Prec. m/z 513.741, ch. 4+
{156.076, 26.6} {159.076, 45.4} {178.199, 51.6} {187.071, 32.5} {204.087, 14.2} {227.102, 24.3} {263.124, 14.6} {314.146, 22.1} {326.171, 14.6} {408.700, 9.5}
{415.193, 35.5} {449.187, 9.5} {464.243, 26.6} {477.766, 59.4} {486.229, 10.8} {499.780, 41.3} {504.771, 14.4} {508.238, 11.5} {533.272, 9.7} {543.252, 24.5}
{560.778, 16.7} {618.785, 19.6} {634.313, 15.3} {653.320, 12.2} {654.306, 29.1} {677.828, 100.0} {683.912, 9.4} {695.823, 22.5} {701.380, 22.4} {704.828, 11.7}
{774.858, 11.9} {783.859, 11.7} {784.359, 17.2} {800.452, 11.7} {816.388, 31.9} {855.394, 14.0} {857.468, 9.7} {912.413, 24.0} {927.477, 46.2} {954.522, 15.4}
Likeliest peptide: YGPKSPADPAHDATTGATGTH (confidence 99%)
Modified residues: none
Elemental formula: C87H130N26O32
Calculated monoisotopic mass: 2050.9344 Da
Bond coverage: 10 of 20
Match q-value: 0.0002
Taxon: Physcomitrium patens
Residues whose order the peaks leave open: Y1-S5, P6-D8, P9-D12, G19-T20
Annotated peaks:
| m/z | ion |
|---|---|
| 156.076 | y1 +H |
| 314.146 | y3 +GT |
| 415.193 | y4 +T |
| 486.229 | y5 +A |
| 543.252 | y6 +G |
| 533.272 | b5 |
| 816.388 | b8 +PAD |
| 408.700 | b8²⁺ |
| 618.785 | b12²⁺ |
| 654.306 | b13²⁺ +A |
| 704.828 | b14²⁺ +T |
| 783.859 | b16²⁺ +TG |
| 263.124 | y6-H2O²⁺ |
| 695.823 | b14-H2O²⁺ |
| 774.858 | b16-H2O²⁺ |
| 784.359 | b16²⁺ isotope |

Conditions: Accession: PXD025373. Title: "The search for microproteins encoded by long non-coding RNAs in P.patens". The biological material was derived from Physcomitrium patens. The sample: material: gametophore; extract: endogenous peptides. No enzymatic digestion preceded the measurement of these peptides. Which instrument and fragmentation? Q Exactive HF and HCD.